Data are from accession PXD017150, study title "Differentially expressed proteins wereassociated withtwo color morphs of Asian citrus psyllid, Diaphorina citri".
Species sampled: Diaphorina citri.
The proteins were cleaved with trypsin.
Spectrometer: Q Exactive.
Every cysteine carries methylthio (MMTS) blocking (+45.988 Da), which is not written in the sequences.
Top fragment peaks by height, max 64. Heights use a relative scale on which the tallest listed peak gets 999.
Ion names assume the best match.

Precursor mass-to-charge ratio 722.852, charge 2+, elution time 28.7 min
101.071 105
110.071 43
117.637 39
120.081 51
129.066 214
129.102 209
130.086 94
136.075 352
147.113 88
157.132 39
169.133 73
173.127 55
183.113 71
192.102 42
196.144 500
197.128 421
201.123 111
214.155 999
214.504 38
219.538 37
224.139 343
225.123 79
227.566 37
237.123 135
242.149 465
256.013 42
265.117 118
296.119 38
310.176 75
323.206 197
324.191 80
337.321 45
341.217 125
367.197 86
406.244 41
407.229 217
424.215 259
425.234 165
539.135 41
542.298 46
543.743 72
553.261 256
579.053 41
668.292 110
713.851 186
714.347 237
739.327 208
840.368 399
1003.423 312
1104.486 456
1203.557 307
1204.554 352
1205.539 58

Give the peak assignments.
147.113 = y1+ +K, 310.176 = y2+ +Y, 367.197 = y3+ +G, 424.215 = y4+ +G, 553.261 = y5+ +E, 668.292 = y6+ +D, 739.327 = y7+ +A, 840.368 = y8+ +T, 1003.423 = y9+ +Y, 1104.486 = y10+ +T, 1203.557 = y11+ +V, 242.149 = b2+ +QI, 341.217 = b3+ +V, 129.102 = y1-H2O+, 130.086 = y1-NH3+, 543.743 = y10-H2O++, 224.139 = b2-H2O+, 225.123 = b2-NH3+, 323.206 = b3-H2O+, 324.191 = b3-NH3+, 425.234 = b4-NH3+, 101.071 = a1+, 214.155 = a2+, 713.851 = parent-H2O++, 714.347 = parent-NH3++, 173.127 = VT-CO internal, 183.113 = VT-H2O internal, 201.123 = VT internal, 237.123 = TY-CO internal, 265.117 = TY internal, 136.075 = immonium Y, 1204.554 = y11+ iso1

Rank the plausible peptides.
1. QIVTYTADEGGYK - 99%

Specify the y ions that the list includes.
y1, y2, y3, y4, y5, y6, y7, y8, y9, y10 and y11.

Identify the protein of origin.
Pro-resilin-like isoform X1 (LOC103510569, A0A1S3D3B7), residues 106 to 118; it is shared, with other genes numbering 1.